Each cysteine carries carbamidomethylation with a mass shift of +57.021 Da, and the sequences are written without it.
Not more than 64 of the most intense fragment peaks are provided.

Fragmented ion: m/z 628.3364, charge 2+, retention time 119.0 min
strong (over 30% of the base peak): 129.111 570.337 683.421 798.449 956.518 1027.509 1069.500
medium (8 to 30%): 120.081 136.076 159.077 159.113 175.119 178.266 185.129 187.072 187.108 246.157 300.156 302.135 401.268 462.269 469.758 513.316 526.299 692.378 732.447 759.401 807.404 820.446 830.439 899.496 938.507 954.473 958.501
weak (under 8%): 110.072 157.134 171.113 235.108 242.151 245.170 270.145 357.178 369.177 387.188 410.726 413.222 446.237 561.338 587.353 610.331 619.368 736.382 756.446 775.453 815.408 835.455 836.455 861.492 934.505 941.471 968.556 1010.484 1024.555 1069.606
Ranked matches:
1) DALGTDLGPAGLR: 99%
Formula: C53H90N16O19
Monoisotopic mass: 1254.6568 Da
Error: +1.1 ppm
Bonds covered: 8 of 12
Protein: Hydrogenobyrinate a,c-diamide synthase (cobB, Q2K7C6)
Protein positions: 404-416
Measured neutral mass: 1254.658 Da
Order not fixed by the main ion series: D1-A2, P9-L12
Fragment ions: y10 956.518, y6 570.337, y7 683.421, y8 798.449, b2 187.072, y9 899.496, y5 513.316, y1 175.119, y10-H2O 938.507, a2 159.077, b3 300.156, int. AL 185.129, y11-H2O²⁺ 526.299, y10-H2O²⁺ 469.758, int. ALG 242.151, b4 357.178, int. AL-CO 157.134, int. LGTD 387.188, y11 1069.606, int. LG 171.113
Apparently also in the isolation window: SVDFDMVSVTR, charge 2, m/z 628.30; its peaks: b2 187.108, b3 302.135, y4 462.269, y5 561.338, y6 692.378, y7 807.404, y8 954.473, y9 1069.500

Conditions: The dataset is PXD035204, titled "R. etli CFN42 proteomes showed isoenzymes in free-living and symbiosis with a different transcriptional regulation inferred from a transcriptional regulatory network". Sample source (organism): Rhizobium etli CFN 42. Sample details: strain: CFN42; material: free-living cells; setting: free-living culture; time: 6 h growth; medium: minimal medium with ammonium chloride and succinate. Proteolytic enzyme: trypsin. For these measurements the instrument was LTQ and fragmentation was done by HCD.